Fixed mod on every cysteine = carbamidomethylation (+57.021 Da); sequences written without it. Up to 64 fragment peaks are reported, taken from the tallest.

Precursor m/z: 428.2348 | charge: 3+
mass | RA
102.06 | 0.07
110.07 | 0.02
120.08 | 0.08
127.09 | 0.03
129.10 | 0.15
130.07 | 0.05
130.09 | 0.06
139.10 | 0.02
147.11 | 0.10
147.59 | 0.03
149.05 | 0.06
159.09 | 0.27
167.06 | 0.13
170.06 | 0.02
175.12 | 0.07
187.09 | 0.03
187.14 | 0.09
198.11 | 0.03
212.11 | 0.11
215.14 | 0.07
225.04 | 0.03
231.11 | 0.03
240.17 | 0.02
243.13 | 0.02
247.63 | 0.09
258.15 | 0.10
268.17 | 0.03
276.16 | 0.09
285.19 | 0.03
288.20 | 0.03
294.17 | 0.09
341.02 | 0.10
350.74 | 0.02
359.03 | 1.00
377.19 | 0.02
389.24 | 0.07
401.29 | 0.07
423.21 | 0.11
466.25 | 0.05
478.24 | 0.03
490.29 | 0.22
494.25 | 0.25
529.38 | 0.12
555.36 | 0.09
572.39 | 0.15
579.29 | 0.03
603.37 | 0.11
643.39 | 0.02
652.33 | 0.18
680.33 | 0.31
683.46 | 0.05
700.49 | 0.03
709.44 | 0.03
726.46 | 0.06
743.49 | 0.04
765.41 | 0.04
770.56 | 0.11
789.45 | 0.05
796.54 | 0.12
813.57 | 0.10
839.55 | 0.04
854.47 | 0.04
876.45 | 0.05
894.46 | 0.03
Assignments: 102.06 [Imm-E] | 110.07 [Imm-H] | 129.10 [y1-18] | 130.09 [y1-17] | 147.11 [y1] | 147.59 [b2(2+)] | 159.09 [Imm-W] | 212.11 [b3(2+)] | 247.63 [b4(2+)] | 258.15 [y2-18] | 276.16 [y2] | 294.17 [b2] | 389.24 [y3] | 423.21 [b3] | 466.25 [a4] | 490.29 [y4] | 494.25 [b4] | 603.37 [y5] | 652.33 [a5] | 680.33 [b5] | 789.45 [y6] | 876.45 [b7-18] | 894.46 [b7]
Candidates:
1. RHEAWITLEK	firm
Modifications: none
Chemical formula: C58H91N17O16
Precursor error: -0.3 ppm
Bond coverage: 8 of 9
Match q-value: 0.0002
From protein: 30S ribosomal protein S1 (rpsA, A0A144M1H7)
Neutral mass: 1281.683 Da

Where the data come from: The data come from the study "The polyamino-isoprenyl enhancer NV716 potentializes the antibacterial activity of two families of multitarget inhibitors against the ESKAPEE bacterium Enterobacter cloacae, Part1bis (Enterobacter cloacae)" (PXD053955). This one is from Enterobacter cloacae. Recorded for this sample: strain: ATCC 23355; material: cell lysate; extract: streptavidin enrichment of click-labelled proteins. Proteins were subjected to digestion with trypsin. Instrument for these spectra: Q Exactive Plus. Fragment peaks have been charge-reduced to 1+ wherever their charge could be determined.